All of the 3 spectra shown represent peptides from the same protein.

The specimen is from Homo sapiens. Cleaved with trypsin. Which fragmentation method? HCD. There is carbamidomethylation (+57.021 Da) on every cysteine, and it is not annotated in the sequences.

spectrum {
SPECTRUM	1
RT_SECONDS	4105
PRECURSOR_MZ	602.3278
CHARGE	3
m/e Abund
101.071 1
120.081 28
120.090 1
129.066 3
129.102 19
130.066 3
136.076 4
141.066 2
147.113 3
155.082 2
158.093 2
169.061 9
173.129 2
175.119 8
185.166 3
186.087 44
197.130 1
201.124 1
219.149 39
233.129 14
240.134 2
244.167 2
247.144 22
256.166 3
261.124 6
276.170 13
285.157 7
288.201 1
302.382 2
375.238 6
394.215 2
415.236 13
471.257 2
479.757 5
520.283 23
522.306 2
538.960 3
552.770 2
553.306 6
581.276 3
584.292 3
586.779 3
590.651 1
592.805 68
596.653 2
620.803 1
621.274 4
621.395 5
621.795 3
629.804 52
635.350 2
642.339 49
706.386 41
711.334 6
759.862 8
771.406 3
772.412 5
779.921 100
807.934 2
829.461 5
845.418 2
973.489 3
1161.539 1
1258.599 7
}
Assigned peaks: 175.119 is y1, 829.461 is y6, 415.236 is y6^2, 479.757 is y7^2, 592.805 is y9^2, 642.339 is y10^2, 706.386 is y11^2, 471.257 is y11^3, 779.921 is y12^2, 520.283 is y12^3, 553.306 is y13^3, 247.144 is b2, 394.215 is b3, 522.306 is b4, 158.093 is y1-17, 584.292 is y9-17^2, 771.406 is y12-17^2, 219.149 is a2, 596.653 is precursor-17^3, 197.130 is VP internal, 276.170 is FK internal, 375.238 is VFK internal, 101.071 is Q immonium, 120.081 is F immonium
Best hit: FVFKVPEEERLQQR (confidence 99%)

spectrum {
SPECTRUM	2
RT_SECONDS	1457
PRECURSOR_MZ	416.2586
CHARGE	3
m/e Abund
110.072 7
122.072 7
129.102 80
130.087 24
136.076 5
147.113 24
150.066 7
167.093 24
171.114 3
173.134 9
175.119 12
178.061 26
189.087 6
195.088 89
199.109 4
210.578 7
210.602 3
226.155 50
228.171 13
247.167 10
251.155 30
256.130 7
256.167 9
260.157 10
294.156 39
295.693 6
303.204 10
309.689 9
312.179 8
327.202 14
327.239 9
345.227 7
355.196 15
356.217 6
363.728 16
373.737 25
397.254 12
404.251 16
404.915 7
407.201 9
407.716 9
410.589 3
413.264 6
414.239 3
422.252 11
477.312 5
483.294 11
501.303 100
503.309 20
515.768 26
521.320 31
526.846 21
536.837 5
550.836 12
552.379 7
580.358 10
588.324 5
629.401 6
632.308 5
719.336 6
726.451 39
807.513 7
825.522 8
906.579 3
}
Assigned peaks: 147.113 is y1, 303.204 is y3, 404.251 is y4, 501.303 is y5, 251.155 is y5^2, 629.401 is y6, 726.451 is y7, 363.728 is y7^2, 825.522 is y8, 413.264 is y8^2, 477.312 is y9^2, 526.846 is y10^2, 397.254 is y11^3, 195.088 is b2, 294.156 is b3, 422.252 is b4, 521.320 is b5, 309.689 is b6^2, 373.737 is b7^2, 550.836 is b11^2, 129.102 is y1-18, 130.087 is y1-17, 228.171 is y2-18, 483.294 is y5-18, 807.513 is y8-18, 503.309 is b5-18, 167.093 is a2, 410.589 is precursor-17^3, 171.114 is PT-28 internal, 199.109 is PT internal, 226.155 is PK internal, 256.130 is PTG internal, 327.202 is KPT internal, 327.239 is VKV internal, 355.196 is PTGV internal, 110.072 is H immonium
Best hit: GHVKVPKPTGVK (confidence 99%)

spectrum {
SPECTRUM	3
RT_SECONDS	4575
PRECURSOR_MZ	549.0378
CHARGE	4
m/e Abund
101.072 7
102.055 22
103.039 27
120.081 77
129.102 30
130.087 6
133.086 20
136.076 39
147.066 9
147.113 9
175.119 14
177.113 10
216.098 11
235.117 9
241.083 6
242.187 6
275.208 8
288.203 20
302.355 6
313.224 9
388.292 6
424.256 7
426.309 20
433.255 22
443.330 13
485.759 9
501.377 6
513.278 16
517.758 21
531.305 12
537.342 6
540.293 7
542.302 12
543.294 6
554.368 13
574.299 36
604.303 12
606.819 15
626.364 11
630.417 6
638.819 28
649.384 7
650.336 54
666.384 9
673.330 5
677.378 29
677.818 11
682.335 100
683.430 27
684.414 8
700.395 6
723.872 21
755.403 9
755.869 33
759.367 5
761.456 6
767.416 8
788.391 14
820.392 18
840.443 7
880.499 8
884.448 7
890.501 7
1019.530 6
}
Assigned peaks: 175.119 is y1, 288.203 is y2, 517.758 is y8^2, 574.299 is y9^2, 638.819 is y10^2, 682.335 is y11^2, 755.869 is y12^2, 820.392 is y13^2, 242.187 is b2, 313.224 is b3, 426.309 is b4, 554.368 is b5, 485.759 is y8-64^2, 542.302 is y9-64^2, 606.819 is y10-64^2, 650.336 is y11-64^2, 673.330 is y11-18^2, 723.872 is y12-64^2, 788.391 is y13-64^2, 537.342 is b5-17, 666.384 is b6-17, 101.072 is Q immonium, 102.055 is E immonium, 120.081 is F immonium
Best hit: KLALQEFSELNERM(+15.99)AELR (confidence 99%)
Probable co-eluting peptide: NRELLEEMEILKK [z=3] - 147.113 is y1, 275.208 is y2, 388.292 is y3, 501.377 is y4, 513.278 is b4, 626.364 is b5, 630.417 is y5, 755.403 is b6, 761.456 is y6, 884.448 is b7, 890.501 is y7

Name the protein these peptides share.
Serine/threonine-protein kinase MRCK beta (CDC42BPB, Q9Y5S2).